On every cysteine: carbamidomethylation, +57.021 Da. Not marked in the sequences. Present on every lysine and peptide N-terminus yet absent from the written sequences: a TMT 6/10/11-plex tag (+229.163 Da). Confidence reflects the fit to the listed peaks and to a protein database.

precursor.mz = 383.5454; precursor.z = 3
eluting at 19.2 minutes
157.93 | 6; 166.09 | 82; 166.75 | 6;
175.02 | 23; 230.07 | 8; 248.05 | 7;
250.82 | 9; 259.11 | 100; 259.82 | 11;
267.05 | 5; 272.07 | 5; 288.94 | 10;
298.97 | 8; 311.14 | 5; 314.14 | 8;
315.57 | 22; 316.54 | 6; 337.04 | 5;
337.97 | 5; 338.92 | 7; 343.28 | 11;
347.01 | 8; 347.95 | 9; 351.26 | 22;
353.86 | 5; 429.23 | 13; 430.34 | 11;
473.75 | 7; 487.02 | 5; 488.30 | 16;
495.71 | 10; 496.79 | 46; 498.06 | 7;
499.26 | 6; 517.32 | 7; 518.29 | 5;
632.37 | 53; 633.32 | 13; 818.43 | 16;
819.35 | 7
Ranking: {"LSSDADRR": "99%"}
Mods: only the fixed ones
Chemical formula: C43[13C]4H82N15[15N]O17
Share of listed intensity explained: 54%
Cleavages seen: 4 of 7
Taxon: Pelagomonas calceolata
Order taken from the database: S2-D4, A5-D6
Identified fragments: 166.09 y2²⁺, 175.02 y1, 259.11 y4²⁺, 314.14 y2-NH3, 343.28 b1, 351.26 y6-H2O²⁺, 429.23 y3-NH3, 632.37 y5 or b4, 818.43 b6, 819.35 b6 iso1

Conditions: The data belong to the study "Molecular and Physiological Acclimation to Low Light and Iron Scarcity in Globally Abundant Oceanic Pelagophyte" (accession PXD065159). Taxon: Pelagomonas calceolata. Sample conditions: strain: CCMP1756; material: cells; medium: Aquil synthetic seawater; mixed conditions: iron replete, deplete and resupply at high and low light, day and night, plus pooled reference; fraction: 3. Protease: trypsin. Fragmentation was carried out by CID, with LTQ Orbitrap Velos as the instrument. Fragments were measured at unit resolution, so match them within 0.5 m/z.